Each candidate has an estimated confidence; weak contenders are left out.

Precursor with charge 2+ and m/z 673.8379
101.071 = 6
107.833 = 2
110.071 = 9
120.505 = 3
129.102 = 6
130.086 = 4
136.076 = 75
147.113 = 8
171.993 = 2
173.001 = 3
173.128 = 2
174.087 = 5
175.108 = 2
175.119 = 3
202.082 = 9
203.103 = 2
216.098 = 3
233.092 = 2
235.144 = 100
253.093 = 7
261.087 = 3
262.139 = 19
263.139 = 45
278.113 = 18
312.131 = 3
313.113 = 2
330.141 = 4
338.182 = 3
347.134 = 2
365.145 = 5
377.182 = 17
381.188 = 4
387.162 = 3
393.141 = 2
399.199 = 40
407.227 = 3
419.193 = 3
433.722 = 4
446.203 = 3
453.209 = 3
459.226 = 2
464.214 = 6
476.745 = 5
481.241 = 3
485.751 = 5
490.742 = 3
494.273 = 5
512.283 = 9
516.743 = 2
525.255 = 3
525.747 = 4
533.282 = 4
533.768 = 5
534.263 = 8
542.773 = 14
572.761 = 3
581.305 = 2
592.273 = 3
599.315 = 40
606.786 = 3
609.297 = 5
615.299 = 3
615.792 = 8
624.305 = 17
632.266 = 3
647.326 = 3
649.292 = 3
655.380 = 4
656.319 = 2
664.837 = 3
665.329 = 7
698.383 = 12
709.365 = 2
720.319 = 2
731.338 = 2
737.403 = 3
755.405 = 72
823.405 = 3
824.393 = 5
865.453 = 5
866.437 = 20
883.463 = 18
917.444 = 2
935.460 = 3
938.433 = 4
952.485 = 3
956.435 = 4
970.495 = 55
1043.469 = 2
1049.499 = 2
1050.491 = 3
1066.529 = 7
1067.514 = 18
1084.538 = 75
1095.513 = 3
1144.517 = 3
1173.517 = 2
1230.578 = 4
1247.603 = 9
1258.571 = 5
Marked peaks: y1 +K 147.113, y2 +D 262.139, y3 +H 399.199, y4 +I 512.283, y5 +S 599.315, y6 +V 698.383, y7 +G 755.405, y8 +Q 883.463, y9 +S 970.495, y9^2 485.751, y10 +N 1084.538, y10^2 542.773, y11 +Y 1247.603, y11^2 624.305, b2 +VY 263.139, b3 +N 377.182, b4 +S 464.214, b5 +Q 592.273, b6 +G 649.292, y1-H2O 129.102, y1-NH3 130.086, y3-H2O 381.188, y4-H2O 494.273, y5-H2O 581.305, y8-H2O 865.453, y8-NH3 866.437, y8-NH3^2 433.722, y9-H2O 952.485, y9-H2O^2 476.745, y10-H2O 1066.529, y10-H2O^2 533.768, y11-NH3 1230.578, y11-H2O^2 615.299, y11-NH3^2 615.792, b4-H2O 446.203, b6-NH3 632.266, b7-NH3 731.338, b10-H2O^2 534.263, a2 235.144, parent-H2O^2 664.837, parent-NH3^2 665.329, internal NS-CO 174.087, internal NS 202.082, internal SQ 216.098, internal HD 253.093, internal YN 278.113, internal NSQ-H2O 312.131, internal NSQ 330.141, internal SIH 338.182, internal YNS-H2O 347.134, internal YNS 365.145, internal NSQG 387.162, internal SIHD 453.209, immonium Q 101.071, immonium H 110.071, immonium Y 136.076
Assignment: VYNSQGVSIHDK [99%]
Theoretical neutral mass: 1345.6626 Da | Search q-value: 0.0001 | Precursor neutral mass: 1345.661 Da

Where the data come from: Peptides were generated by digestion with trypsin. Instrument: Orbitrap Exploris 480, HCD.